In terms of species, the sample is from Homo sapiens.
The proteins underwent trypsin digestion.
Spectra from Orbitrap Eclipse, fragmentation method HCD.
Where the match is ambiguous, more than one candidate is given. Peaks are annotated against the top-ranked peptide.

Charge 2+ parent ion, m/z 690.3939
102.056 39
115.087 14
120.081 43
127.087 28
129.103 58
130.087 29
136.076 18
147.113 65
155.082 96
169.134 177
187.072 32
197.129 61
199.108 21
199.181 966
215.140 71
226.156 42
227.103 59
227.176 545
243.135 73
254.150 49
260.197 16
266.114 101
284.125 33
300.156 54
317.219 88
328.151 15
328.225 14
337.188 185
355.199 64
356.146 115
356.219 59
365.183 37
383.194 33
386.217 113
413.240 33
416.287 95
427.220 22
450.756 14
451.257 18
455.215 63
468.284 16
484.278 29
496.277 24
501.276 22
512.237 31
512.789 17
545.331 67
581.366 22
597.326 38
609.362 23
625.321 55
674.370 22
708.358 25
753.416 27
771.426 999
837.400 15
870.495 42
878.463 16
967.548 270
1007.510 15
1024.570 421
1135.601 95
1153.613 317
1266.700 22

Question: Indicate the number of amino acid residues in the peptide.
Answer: It has 13 residues.

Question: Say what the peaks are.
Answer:
m/z 147.113: y1 +K
m/z 260.197: y2 +L
m/z 317.219: y3 +G
m/z 416.287: y4 +V
m/z 545.331: y5 +E
m/z 674.370: y6 +E
m/z 771.426: y7 +P
m/z 386.217: y7^2
m/z 870.495: y8 +V
m/z 967.548: y9 +P
m/z 484.278: y9^2
m/z 1024.570: y10 +G
m/z 512.789: y10^2
m/z 1153.613: y11 +E
m/z 1266.700: y12 +L
m/z 227.176: b2 +LL
m/z 356.219: b3 +E
m/z 413.240: b4 +G
m/z 609.362: b6 +PV
m/z 129.103: y1-H2O
m/z 130.087: y1-NH3
m/z 753.416: y7-H2O
m/z 1135.601: y11-H2O
m/z 199.181: a2
m/z 328.225: a3
m/z 581.366: a6
m/z 127.087: int(GP-CO)
m/z 155.082: int(GP)
m/z 169.134: int(PV-CO)
m/z 187.072: int(EG)
m/z 197.129: int(PV)
m/z 199.108: int(PE-CO)
m/z 215.140: int(LE-CO)
m/z 227.103: int(PE)
m/z 243.135: int(LE)
m/z 254.150: int(GPV)
m/z 266.114: int(EGP-H2O)
m/z 284.125: int(EGP)
m/z 300.156: int(LEG)
m/z 356.146: int(PEE)
m/z 383.194: int(EGPV)
m/z 455.215: int(VPEE)
m/z 512.237: int(PEEVG)
m/z 625.321: int(PEEVGL)
m/z 102.056: imm(E)

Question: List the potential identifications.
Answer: LLEGPVPEEVGLK, 0.99